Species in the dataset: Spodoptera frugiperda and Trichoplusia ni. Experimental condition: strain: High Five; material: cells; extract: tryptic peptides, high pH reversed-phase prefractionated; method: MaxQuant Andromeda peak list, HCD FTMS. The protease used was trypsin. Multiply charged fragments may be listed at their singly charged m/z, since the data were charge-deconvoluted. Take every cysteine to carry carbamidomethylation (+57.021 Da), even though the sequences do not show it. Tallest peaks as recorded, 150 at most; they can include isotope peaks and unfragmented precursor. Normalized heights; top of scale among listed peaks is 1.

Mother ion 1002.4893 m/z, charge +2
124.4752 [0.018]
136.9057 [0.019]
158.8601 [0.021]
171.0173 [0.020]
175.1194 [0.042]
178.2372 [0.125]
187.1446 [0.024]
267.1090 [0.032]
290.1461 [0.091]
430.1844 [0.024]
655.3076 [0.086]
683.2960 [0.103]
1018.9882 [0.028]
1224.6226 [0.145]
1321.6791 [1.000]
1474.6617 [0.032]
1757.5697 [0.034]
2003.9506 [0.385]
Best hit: TLSDEHPPLYYALVDDR (probable)
Modified residues: none
Mass error: +0.2 ppm
Cleavages seen: 4 of 16
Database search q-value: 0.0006
Fragment ions: y1 = 175.1194, a2 = 187.1446, internal EH = 267.1090, y2 = 290.1461, a6 = 655.3076, b6 = 683.2960, y10 = 1224.6226, y11 = 1321.6791